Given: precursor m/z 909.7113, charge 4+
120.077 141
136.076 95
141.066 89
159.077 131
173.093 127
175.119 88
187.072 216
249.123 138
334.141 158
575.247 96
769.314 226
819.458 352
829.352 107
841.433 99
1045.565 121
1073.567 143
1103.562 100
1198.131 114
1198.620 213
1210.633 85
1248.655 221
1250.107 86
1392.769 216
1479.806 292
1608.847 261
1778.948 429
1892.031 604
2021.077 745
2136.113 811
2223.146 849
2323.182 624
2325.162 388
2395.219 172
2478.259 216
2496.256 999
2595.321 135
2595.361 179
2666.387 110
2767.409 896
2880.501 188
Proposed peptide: GEFTGTYITAVTATSNEIKESPLH[+57.0215]GTQNTINKR
Confidence in the match: speculative, 15%
Other contenders: GEFTGTYITAVTATSNEIKESPLHGTQNTINK[+57.0215]R - speculative, 10%; GEFTGTYITAVTATSNEIK[+57.0215]ESPLHGTQNTINKR - speculative, 10%
Same sequence; the site is what is uncertain.
Peaks accounted for for the leading candidate:
175.119 y1
2136.113 y18
2223.146 y19
2395.219 y21
1198.131 y21 2+
2496.256 y22
1248.655 y22 2+
2595.361 y23
2666.387 y24
2767.409 y25
2880.501 y26
187.072 b2
334.141 b3
1103.562 y19-NH3 2+
2478.259 y22-H2O
575.247 b6-H2O
159.077 a2
173.093 internal TA
249.123 internal FT
136.076 imm(Y)

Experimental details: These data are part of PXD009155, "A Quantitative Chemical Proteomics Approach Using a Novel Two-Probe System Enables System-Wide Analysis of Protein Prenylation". Organisms in this study: Homo sapiens and Mus musculus. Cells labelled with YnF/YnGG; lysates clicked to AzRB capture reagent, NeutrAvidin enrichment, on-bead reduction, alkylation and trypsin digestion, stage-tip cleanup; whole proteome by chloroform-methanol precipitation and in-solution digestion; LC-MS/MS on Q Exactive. The digest was prepared with trypsin. Instrument = Q Exactive.